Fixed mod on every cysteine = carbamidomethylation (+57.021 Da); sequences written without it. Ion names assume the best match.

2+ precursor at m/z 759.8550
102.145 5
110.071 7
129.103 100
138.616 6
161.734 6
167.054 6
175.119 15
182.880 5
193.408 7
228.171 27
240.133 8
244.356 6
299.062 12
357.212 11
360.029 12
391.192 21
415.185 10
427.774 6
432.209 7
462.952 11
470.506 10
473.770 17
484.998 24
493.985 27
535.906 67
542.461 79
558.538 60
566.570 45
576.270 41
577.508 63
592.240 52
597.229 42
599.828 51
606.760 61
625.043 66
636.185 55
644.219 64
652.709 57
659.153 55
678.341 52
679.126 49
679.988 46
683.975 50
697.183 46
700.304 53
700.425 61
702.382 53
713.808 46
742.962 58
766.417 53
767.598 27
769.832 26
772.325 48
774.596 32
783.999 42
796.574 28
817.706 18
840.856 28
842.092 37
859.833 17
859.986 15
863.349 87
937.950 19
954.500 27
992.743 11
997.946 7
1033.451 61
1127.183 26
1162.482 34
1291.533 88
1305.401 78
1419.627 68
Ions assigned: 175.12 (y1); 228.17 (b2); 357.21 (b3); 391.19 (y3); 863.35 (y8); 1033.45 (y10); 1162.48 (y11); 1291.53 (y12); 1419.63 (y13)
First choice: VKEEGLGGNEDSER (secure, 99%)
Modified residues: none
Formula: C60H99N19O27
Calculated mass: 1517.6958 Da
Error: -0.2 ppm
From protein: Replication protein A subunit (Tb11.01.0870, Q384B5)
Measured neutral mass: 1517.695 Da

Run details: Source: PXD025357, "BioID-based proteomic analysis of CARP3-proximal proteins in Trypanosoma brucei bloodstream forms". Taxonomy: Trypanosoma brucei. Conditions of this sample: material: cells; time: bloodstream form. The peptides result from digestion with trypsin. Source instrument: Q Exactive. Where isotope peaks gave a fragment's charge, it was converted to its singly charged m/z.